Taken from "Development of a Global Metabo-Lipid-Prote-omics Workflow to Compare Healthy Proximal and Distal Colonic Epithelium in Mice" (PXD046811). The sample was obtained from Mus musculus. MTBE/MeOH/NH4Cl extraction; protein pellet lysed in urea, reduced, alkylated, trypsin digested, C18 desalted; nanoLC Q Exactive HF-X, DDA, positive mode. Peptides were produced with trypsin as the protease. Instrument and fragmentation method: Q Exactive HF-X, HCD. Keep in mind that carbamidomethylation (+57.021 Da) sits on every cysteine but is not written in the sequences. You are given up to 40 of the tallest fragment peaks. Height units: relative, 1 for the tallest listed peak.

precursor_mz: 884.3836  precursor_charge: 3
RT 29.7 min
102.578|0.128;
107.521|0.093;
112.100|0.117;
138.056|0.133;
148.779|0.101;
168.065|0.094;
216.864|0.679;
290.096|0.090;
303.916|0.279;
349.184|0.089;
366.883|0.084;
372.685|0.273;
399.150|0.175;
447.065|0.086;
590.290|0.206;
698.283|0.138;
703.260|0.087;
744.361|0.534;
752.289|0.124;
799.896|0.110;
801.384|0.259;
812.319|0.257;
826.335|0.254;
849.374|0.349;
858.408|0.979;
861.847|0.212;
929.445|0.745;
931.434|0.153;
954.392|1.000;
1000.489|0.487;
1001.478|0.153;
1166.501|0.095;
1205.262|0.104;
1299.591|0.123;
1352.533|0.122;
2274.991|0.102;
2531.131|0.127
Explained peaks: 349.184: y3, 372.685: y8++, 399.150: internal PDGE, 590.290: y6, 744.361: y8, 801.384: y9, 812.319: b9, 826.335: b18++, 849.374: y19++, 858.408: y10, 861.847: b19++, 929.445: y11, 954.392: b11, 1000.489: y12, 1299.591: y15, 1352.533: b15
Best hit: ASHGEGSGEAAPDGEGNQAAGGPGPGSSSR, strong, 90%
Elemental formula: C103H159N37O46
Matched intensity: 66%
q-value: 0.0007
Neutral mass: 2650.129 Da
Residues the ladder does not order: A1-E9, P12-E15, G16-Q18, P23-G24, P25-S27, S28-R30